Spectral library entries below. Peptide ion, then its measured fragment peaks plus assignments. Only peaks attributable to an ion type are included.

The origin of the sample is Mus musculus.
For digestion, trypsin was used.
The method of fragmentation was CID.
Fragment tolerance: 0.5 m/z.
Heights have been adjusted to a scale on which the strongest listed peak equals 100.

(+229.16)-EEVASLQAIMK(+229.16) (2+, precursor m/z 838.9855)
331.23, 5 [a1]
359.19, 13 [b1 or y1-17]
376.25, 47 [y1]
377.06, 6 [y1+i]
460.27, 10 [a2]
488.18, 38 [b2]
490.21, 6 [y2-17]
507.27, 55 [y2]
559.31, 11 [a3]
587.39, 42 [b3]
620.30, 29 [y3]
658.24, 44 [b4]
691.33, 29 [y4]
727.30, 15 [b5-18]
745.26, 34 [b5]
819.39, 57 [y5]
830.01, 100 [precursor-18^2]
858.33, 22 [b6]
859.24, 7 [b6+i]
932.41, 22 [y6]
986.63, 37 [b7]
1019.73, 50 [y7]
1057.43, 44 [b8]
1090.59, 52 [y8]
1091.66, 9 [y8+i]
1170.53, 49 [b9]
1189.60, 27 [y9]
1301.68, 26 [b10 or y10-17]
1318.66, 17 [y10]
1319.58, 8 [y10+i]
Conf.: 99%

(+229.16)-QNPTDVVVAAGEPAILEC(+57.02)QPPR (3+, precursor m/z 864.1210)
329.11, 7 [y5^2]
369.13, 71 [y3]
370.12, 23 [y3+i]
497.28, 14 [y4]
542.24, 41 [y9^2]
641.72, 100 [b11^2]
657.06, 18 [y5]
706.15, 71 [b12^2]
785.30, 9 [b5]
786.29, 58 [y6]
787.22, 21 [y6+i]
789.83, 9 [b14^2]
804.46, 7 [y15^2]
846.86, 91 [b15^2]
884.26, 20 [b6]
885.15, 9 [b6+i]
899.09, 27 [y7]
903.33, 35 [y17^2 or b16^2]
983.39, 25 [b7]
984.32, 16 [b7+i]
1012.24, 7 [y8]
1082.31, 37 [b8]
1153.27, 14 [b9]
1180.22, 52 [y10]
1224.38, 26 [b10]
1281.37, 6 [b11]
1366.35, 12 [y12]
1410.41, 28 [b12]
Conf.: 99%

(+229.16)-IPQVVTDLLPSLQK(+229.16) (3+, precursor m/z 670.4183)
376.18, 8 [y1]
377.07, 2 [y1+i]
401.25, 33 [y5^2]
457.82, 4 [y6^2]
491.90, 6 [b7^2]
504.19, 20 [y2]
505.08, 3 [y2+i]
548.28, 57 [b8^2]
604.85, 100 [b9^2]
617.22, 2 [y3]
653.34, 3 [b10^2]
664.34, 4 [precursor-18^3]
696.94, 2 [b11^2]
704.25, 3 [y4]
744.43, 28 [b12-18^2]
753.55, 6 [b12^2]
783.23, 2 [y5-18]
784.33, 1 [y5-18+i]
801.24, 56 [y5]
802.40, 15 [y5+i]
817.59, 3 [b13^2]
914.39, 2 [y6]
982.36, 2 [b7]
1095.43, 2 [b8]
1096.44, 1 [b8+i]
1208.48, 15 [b9]
1209.51, 7 [b9+i]
Conf.: 99%

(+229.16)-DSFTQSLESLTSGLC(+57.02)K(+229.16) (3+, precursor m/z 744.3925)
376.18, 25 [y1]
504.30, 17 [y7^2]
536.12, 65 [y2]
537.03, 9 [y2+i]
612.61, 13 [b9^2 or y9^2]
649.19, 11 [y3]
660.31, 44 [b10-18^2]
706.23, 35 [y4]
707.34, 5 [y4+i]
710.94, 13 [b11-18^2]
719.71, 47 [b11^2]
754.28, 28 [b12-18^2]
782.91, 50 [b13-18^2]
793.12, 18 [y5]
808.19, 9 [b5]
809.10, 5 [b5+i]
848.41, 100 [b14^2]
894.23, 12 [y6]
928.18, 9 [b15^2]
1008.23, 4 [b7]
1337.49, 5 [b10]
Conf.: 99%